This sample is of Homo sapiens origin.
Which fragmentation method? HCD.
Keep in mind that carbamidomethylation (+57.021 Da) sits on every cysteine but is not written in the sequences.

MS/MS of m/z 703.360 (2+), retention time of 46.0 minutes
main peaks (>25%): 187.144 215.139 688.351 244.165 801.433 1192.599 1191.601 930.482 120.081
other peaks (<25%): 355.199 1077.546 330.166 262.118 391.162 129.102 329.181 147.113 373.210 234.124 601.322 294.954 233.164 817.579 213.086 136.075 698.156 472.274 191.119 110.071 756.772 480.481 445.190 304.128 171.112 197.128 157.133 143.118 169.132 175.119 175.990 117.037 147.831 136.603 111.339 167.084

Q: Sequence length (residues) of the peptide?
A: A total of 12 residues.

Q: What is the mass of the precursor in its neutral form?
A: 1404.705 Da, obtained as 2 × (m/z − 1.00728).

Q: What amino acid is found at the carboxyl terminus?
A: Lysine, i.e. K.

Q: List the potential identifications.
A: {"TLNFQ[+0.9840]ISEVEPK": "99%"}

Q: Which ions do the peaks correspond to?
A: 187.144 is a2, 215.139 is b2, 688.351 is y6, 244.165 is y2, 801.433 is y7, 1192.599 is y10+i, 1191.601 is y10, 930.482 is y8, 120.081 is Imm-F, 355.199 is y3-H2O, 1077.546 is y9, 330.166 is int Q[+0.9840]IS, 262.118 is int NF, 391.162 is int NFQ[+0.9840], 129.102 is y1-H2O, 329.181 is b3, 147.113 is y1, 373.210 is y3, 234.124 is int NF-CO, 601.322 is y5, 472.274 is y4, 445.190 is int SEVE, 197.128 is b2-H2O

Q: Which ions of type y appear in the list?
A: y1, y2, y3, y4, y5, y6, y7, y8, y9 and y10.

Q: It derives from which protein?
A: N-alpha-acetyltransferase 10 (NAA10, P41227), residues 125 to 136 (shared; other genes: 1).

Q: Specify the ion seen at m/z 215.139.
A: The annotation at m/z 215.139 is b2, which stands for the first 2 residues (TL), charge 1+.

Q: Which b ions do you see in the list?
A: b2 and b3.